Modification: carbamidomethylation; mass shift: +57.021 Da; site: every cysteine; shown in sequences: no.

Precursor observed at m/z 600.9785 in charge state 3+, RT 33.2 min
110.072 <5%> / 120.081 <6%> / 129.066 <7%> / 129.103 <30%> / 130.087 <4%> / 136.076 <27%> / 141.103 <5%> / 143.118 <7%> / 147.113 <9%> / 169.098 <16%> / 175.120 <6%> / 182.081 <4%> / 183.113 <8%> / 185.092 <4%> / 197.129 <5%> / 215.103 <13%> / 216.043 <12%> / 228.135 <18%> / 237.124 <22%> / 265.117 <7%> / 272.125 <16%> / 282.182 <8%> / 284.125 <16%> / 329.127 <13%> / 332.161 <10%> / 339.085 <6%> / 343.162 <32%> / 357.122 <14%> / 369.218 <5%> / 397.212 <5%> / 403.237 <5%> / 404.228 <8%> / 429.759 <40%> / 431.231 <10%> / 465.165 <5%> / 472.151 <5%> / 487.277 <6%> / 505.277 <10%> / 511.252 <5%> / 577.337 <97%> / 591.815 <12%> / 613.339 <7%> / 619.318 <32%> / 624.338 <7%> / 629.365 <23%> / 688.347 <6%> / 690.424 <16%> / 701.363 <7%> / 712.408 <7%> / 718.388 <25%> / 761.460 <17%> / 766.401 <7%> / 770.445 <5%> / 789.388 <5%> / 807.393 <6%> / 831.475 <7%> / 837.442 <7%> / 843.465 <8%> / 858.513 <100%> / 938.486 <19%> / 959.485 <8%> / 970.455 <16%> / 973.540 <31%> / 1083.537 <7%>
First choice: IKN(deam)GEYTYIVNTTAGR
Chance of being right: 80%
Next best: none
Ion assignments: y1 +R = 175.120, y4 +TAG = 404.228, y5 +T = 505.277, y6 +N = 619.318, y7 +V = 718.388, y8 +I = 831.475, b7 = 807.393, b8 +Y = 970.455, b9 +I = 1083.537, b10^2 +V = 591.815, y7-NH3 = 701.363, b4-NH3 = 397.212, b7-H2O = 789.388, imm Y = 136.076

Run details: Protease for the digest: trypsin. Data were collected with HCD fragmentation on Orbitrap Fusion Lumos.